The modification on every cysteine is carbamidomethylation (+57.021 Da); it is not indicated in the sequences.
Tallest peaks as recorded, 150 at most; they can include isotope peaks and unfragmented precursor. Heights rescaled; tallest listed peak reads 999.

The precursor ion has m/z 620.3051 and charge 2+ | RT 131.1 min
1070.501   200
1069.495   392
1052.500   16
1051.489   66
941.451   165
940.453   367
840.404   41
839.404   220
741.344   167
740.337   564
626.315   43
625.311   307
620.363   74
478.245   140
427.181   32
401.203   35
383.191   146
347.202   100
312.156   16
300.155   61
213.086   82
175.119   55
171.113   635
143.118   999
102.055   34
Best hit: AVETVDFMTAR, probability 99%
Chemical formula: C53H86N14O18S
Calculated mass: 1238.5965 Da
Mass error: -0.7 ppm
Intensity explained: 96%
Bonds covered: 8 of 10
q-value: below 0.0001
Precursor neutral mass: 1238.596 Da
Order not fixed by the main ion series: A1-V2, T9-A10
Fragment assignments: 102.055 imm E | 143.118 a2+ | 171.113 b2+ | 175.119 y1+ | 300.155 b3+ | 347.202 y3+ | 383.191 b4-H2O+ | 401.203 b4+ | 478.245 y4+ | 625.311 y5+ | 626.315 y5+ isotope | 740.337 y6+ | 741.344 y6+ isotope | 839.404 y7+ | 840.404 y7+ isotope | 940.453 y8+ | 941.451 y8+ isotope | 1051.489 y9-H2O+ | 1052.500 y9-H2O+ isotope | 1069.495 y9+ | 1070.501 y9+ isotope

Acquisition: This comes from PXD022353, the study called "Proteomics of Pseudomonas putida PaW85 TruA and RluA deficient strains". The biological source of the sample is Pseudomonas putida KT2440. The peptides result from digestion with trypsin. Which instrument? LTQ Orbitrap XL.